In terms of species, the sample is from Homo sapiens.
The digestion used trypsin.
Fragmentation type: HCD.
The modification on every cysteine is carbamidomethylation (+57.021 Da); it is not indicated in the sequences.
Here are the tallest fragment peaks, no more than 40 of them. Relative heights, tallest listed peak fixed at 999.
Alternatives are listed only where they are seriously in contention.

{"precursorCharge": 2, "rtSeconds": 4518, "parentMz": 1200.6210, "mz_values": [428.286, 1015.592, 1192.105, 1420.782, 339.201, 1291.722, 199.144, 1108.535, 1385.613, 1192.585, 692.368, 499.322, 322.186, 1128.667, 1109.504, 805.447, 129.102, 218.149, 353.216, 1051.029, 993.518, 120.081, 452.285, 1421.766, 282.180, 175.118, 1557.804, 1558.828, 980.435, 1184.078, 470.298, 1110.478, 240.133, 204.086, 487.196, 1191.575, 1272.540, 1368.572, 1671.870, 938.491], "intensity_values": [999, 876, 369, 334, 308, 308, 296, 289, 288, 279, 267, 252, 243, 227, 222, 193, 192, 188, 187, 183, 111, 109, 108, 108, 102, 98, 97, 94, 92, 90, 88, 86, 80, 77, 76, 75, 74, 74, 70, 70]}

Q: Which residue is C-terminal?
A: Arginine, i.e. R.

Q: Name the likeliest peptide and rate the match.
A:
  IAN(deam)DNSLNHEYLPILGLAEFR: good, 90%

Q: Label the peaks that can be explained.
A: 1015.592 y9; 1192.105 parent-NH3 2+; 1420.782 y12; 1291.722 y11; 1108.535 y19 2+; 1385.613 b12; 692.368 y6; 322.186 y2; 1128.667 y10; 805.447 y7; 1051.029 y18 2+; 993.518 y17 2+; 120.081 Imm-F; 175.118 y1; 1557.804 y13; 980.435 b9; 1191.575 parent-H2O 2+; 1272.540 b11; 1368.572 b12-NH3; 1671.870 y14